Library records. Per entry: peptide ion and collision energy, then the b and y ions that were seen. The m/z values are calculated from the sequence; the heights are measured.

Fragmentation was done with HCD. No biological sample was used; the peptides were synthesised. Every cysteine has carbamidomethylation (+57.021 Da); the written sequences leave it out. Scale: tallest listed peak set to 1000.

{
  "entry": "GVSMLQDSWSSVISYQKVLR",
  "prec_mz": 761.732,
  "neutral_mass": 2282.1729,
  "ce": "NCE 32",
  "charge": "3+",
  "mz": [157.097, 175.119, 244.129, 288.203, 375.170, 387.271, 447.264, 488.254, 503.806, 515.366, 553.340, 596.856, 640.372, 643.425, 733.412, 776.928, 806.488, 834.441, 893.520, 898.471, 955.013, 1006.604, 1020.533, 1064.049, 1105.673, 1192.705, 1279.737, 1465.816],
  "intensity": [395, 290, 737, 132, 171, 79, 39, 158, 132, 184, 53, 53, 224, 184, 250, 368, 237, 921, 842, 1000, 737, 671, 184, 474, 211, 290, 447, 53],
  "ann": ["b2", "y1", "b3", "y2", "b4", "y3", "y7(2+)", "b5", "y8(2+)", "y4", "y9(2+)", "y10(2+)", "y11(2+)", "y5", "y12(2+)", "y13(2+)", "y6", "y14(2+)", "y7", "y15(2+)", "y16(2+)", "y8", "y17(2+)", "y18(2+)", "y9", "y10", "y11", "y12"]
}

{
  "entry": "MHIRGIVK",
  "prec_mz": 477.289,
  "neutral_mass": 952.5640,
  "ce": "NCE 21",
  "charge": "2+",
  "mz": [147.113, 246.181, 269.107, 354.702, 382.191, 404.237, 411.769, 416.287, 538.292, 572.388, 685.472, 708.397, 807.466, 822.531],
  "intensity": [660, 280, 470, 120, 90, 610, 380, 40, 70, 100, 460, 370, 1000, 140],
  "ann": ["y1", "y2", "b2", "b6(2+)", "b3", "b7(2+)", "y7(2+)", "y4", "b4", "y5", "y6", "b6", "b7", "y7"]
}

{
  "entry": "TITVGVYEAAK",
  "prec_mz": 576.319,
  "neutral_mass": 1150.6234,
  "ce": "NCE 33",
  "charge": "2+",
  "mz": [147.113, 215.139, 218.150, 289.187, 316.187, 418.230, 418.729, 581.293, 680.361, 737.383, 836.451, 937.499],
  "intensity": [60, 570, 60, 160, 170, 120, 10, 220, 80, 850, 280, 1000],
  "ann": ["y1", "b2", "y2", "y3", "b3", "y4", "y8(2+)", "y5", "y6", "y7", "y8", "y9"]
}

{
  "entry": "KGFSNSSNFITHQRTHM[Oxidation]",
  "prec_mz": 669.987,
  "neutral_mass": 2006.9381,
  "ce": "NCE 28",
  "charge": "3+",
  "mz": [166.053, 413.193, 463.717, 621.299, 660.820, 688.320, 737.846, 822.374, 825.378, 838.384, 911.918, 921.953, 926.426, 940.429, 969.442],
  "intensity": [1000, 182, 182, 91, 182, 182, 91, 182, 182, 182, 182, 182, 273, 455, 182],
  "ann": ["y1", "y6(2+)", "y7(2+)", "b6", "b12(2+)", "y5", "y12(2+)", "b8", "y6", "y14(2+)", "y15(2+)", "b16(2+)", "y7", "y16(2+)", "b9"]
}

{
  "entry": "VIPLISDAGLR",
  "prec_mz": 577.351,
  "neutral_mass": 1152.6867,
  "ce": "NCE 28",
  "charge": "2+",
  "mz": [213.160, 416.262, 471.274, 527.816, 531.289, 618.321, 731.405, 844.489, 941.541],
  "intensity": [50, 30, 1000, 10, 20, 110, 170, 40, 240],
  "ann": ["b2", "y4", "y9(2+)", "y10(2+)", "y5", "y6", "y7", "y8", "y9"]
}

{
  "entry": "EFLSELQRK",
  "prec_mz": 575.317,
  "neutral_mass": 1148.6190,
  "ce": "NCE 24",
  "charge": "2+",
  "mz": [277.118, 437.261, 510.795, 760.431, 873.515],
  "intensity": [1000, 1000, 667, 1000, 333],
  "ann": ["b2", "y7(2+)", "y8(2+)", "y6", "y7"]
}

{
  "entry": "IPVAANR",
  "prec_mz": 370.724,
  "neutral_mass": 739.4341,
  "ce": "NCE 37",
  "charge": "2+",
  "mz": [175.119, 211.144, 289.162, 314.182, 360.199, 431.236, 530.305, 627.357],
  "intensity": [220, 60, 30, 50, 110, 1000, 670, 230],
  "ann": ["y1", "b2", "y2", "y6(2+)", "y3", "y4", "y5", "y6"]
}